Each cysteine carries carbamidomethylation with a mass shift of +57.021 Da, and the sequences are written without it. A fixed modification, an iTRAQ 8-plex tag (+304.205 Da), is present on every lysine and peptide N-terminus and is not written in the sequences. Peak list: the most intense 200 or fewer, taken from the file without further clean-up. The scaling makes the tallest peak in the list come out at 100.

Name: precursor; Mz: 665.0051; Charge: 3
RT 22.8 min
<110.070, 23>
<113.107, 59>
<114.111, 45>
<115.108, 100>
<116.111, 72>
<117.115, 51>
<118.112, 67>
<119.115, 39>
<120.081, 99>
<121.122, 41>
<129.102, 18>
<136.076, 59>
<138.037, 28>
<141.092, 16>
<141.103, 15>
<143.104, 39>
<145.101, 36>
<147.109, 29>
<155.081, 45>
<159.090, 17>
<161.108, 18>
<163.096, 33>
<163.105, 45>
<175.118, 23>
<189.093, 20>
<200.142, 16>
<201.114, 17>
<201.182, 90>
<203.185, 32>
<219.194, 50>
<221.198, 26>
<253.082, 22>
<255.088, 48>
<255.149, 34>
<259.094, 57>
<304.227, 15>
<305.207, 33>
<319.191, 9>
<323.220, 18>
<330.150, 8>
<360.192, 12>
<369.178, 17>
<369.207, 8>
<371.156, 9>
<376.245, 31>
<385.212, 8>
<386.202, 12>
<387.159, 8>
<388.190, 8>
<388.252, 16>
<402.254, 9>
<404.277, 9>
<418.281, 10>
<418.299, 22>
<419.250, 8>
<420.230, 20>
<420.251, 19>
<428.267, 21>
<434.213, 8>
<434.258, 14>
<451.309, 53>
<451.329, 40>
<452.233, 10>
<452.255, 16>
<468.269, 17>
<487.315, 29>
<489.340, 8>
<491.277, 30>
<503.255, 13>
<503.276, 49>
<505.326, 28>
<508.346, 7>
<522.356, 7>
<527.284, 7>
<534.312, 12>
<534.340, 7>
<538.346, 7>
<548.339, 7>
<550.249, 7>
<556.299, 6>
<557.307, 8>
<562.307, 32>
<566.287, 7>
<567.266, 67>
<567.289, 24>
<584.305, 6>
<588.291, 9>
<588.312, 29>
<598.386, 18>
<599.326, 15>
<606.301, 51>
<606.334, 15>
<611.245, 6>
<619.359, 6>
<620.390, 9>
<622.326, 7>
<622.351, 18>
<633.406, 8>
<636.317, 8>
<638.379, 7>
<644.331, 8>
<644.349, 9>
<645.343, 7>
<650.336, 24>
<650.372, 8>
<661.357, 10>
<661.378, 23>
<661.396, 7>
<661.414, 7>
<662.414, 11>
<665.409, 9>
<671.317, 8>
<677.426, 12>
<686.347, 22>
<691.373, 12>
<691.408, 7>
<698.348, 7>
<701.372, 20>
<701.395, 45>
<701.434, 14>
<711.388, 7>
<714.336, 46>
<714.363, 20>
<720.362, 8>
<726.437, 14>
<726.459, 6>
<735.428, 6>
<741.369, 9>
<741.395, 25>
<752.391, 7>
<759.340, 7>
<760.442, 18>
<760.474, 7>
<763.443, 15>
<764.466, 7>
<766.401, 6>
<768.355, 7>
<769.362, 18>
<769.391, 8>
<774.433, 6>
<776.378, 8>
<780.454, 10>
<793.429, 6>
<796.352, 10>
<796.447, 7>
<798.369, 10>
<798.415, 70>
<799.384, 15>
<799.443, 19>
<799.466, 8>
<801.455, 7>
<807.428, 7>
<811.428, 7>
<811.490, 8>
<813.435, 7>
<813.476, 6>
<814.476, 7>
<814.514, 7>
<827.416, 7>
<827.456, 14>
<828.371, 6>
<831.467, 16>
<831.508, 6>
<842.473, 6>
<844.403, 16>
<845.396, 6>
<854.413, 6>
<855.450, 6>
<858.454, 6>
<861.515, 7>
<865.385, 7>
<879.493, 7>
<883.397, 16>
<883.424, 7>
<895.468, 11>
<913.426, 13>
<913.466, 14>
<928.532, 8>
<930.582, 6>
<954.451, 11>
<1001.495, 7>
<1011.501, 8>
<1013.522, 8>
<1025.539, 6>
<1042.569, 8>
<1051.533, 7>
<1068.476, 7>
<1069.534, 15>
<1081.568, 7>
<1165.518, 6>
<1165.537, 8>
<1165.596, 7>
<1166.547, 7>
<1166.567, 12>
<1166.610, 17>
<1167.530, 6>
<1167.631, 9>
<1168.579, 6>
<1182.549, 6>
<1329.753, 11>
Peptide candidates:
- M(ox)DFIPGVDGPSEGVPR | 99%
Molecular formula: C80[13C]7H137N22[15N]O28S
Calculated mass: 1991.9929 Da
Mass error: +0.3 ppm
Explained intensity: 26%
Backbone bonds with an ion: 12 of 15
From protein: UDP-glucuronate decarboxylase (Ahy_A03g016988, A0A445E4X9)
Location: 225-240
Species: Arachis hypogaea
Precursor neutral mass: 1991.993 Da
Order not fixed by the main ion series: G6-V7, G13-P15
Annotated peaks: tag reporter (115.108), tag reporter (116.111), y8 (798.415), b2 (567.266), tag reporter (118.112), tag reporter (113.107), tag reporter (117.115), b2-CH4SO (503.276), b3 (714.336), tag reporter (114.111), tag reporter (121.122), tag reporter (119.115), y2-NH3 (255.149), y7 (741.395), y1 (175.118), a3 (686.347), y4 (428.267), b1 (452.255), y11 (1069.534), y9 (913.426), y12 (1166.567), y6 (644.331), y5 (557.307), b4 (827.416), y11-H2O (1051.533)

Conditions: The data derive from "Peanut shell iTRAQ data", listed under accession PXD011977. The sample originates from Arachis hypogaea. Conditions of this sample: run type: fraction series; material: shell; extract: high-pH reversed-phase peptide fraction; itraq channels: mixed treatment conditions. Digestion: trypsin. Acquisition was done on TripleTOF 5600.